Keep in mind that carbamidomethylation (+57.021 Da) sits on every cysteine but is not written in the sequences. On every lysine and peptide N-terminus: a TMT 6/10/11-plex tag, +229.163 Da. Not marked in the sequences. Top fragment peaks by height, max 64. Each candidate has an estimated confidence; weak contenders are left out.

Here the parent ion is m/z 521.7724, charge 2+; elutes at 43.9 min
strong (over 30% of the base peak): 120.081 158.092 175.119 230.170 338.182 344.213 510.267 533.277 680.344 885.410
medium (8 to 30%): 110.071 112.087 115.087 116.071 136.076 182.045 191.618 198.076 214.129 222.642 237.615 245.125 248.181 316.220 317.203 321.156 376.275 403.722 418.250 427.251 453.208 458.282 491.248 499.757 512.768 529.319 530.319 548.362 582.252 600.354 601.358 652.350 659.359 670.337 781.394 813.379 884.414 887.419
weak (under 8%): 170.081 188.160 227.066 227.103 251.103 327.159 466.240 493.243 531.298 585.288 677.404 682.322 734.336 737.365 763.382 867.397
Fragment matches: 175.119 is y(1) +R, 510.267 is y(4) +FTS, 317.203 is b(1) +S, 418.250 is b(2) +T, 533.277 is b(3) +D, 680.344 is b(4) +F, 781.394 is b(5) +T, 158.092 is y(1)-NH3, 245.125 is y(2)-NH3, 493.243 is y(4)-NH3, 763.382 is b(5)-H2O, 652.350 is a(4), 512.768 is prec-H2O²⁺, 112.087 is imm R-NH3, 120.081 is imm F, 230.170 is cleaved tag
Candidate sequences:
- STDFTSR (confidence 99%)
Mods: only the fixed ones
Elemental formula: C41[13C]4H72N11[15N]O16
Share of listed intensity explained: 42%
Backbone bonds with an ion: 6 of 6
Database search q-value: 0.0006
Source protein: ATP-dependent RNA helicase DHX15 (DHX15, O43143)
Position in protein: 677-683
Species: Homo sapiens

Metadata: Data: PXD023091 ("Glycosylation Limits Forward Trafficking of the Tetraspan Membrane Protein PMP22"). The sample originates from Homo sapiens. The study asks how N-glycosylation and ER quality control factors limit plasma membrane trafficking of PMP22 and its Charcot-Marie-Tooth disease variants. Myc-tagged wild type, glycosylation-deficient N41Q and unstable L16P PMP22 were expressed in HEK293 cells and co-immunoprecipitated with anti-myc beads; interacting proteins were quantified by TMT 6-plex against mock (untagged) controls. The sample: strain: HEK293; material: cell lysate; treatment: anti-myc co-immunoprecipitation (PMP22 bait); extract: anti-myc immunoprecipitate; method: TMT 6-plex, MudPIT LC-MS/MS. Enzyme used for proteolysis: trypsin. Fragmentation was carried out by HCD.